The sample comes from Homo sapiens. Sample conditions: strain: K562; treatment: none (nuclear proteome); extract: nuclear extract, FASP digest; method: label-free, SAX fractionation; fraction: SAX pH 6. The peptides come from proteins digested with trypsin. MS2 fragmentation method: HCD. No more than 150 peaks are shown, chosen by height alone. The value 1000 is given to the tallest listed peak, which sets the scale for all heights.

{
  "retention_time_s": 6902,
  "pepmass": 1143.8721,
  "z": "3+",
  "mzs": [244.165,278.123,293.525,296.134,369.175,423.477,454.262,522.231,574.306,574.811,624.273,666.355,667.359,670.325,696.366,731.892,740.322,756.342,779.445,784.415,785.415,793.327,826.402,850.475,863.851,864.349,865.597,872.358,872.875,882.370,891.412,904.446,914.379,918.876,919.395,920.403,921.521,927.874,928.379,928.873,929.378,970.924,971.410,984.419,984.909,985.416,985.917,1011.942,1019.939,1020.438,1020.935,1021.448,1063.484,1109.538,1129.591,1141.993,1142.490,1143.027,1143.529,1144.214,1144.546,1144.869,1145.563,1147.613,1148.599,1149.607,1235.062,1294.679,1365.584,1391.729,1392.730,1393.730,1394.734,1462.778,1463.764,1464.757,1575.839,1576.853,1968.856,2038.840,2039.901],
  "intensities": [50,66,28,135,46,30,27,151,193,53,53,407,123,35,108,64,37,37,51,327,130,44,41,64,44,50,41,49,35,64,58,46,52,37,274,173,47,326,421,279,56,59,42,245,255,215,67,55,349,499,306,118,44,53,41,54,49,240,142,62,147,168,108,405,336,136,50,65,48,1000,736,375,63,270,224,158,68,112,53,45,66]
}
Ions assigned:
y2	244.165
y6	666.355
y7	779.445
y8	850.475
y9	921.521
y11	1147.613
y11++	574.306
y12	1294.679
y13	1391.729
y13++	696.366
y14	1462.778
y14++	731.892
y15	1575.839
b3	296.134
b5	522.231
b7	756.342
b8	919.395
b13++	740.322
b15++	863.851
b16++	927.874
b17++	984.419
b18	2038.840
b18++	1019.939
b20++	1141.993
y11-H2O	1129.591
b3-H2O	278.123
b16-H2O++	918.876
a8	891.412
PEAA internal	369.175
PEPHY internal	624.273
y11++ M+1	574.811
y6 M+1	667.359
b15++ M+1	864.349
b8 M+1	920.403
b16++ M+1	928.379
b16++ M+2	928.873
b16++ M+3	929.378
b18++ M+1	1020.438
b18++ M+2	1020.935
b20++ M+1	1142.490
y13 M+1	1392.730
y13 M+2	1393.730
y13 M+3	1394.734
y15 M+1	1576.853
Sequence: ASHPEPHYPGYQDSC(cam)QIAPFPEAALPTSHPK
Confidence in the match: 0.99
Other possibilities: nothing close
Mods: carbamidomethylation on C15
Formula: C154H221N41O47S
Share of listed intensity explained: 68%
Bonds covered: 16 of 30
Protein: Deformed epidermal autoregulatory factor 1 homolog (DEAF1, O75398)
Protein positions: 387-417
Species: Homo sapiens
Neutral mass: 3428.594 Da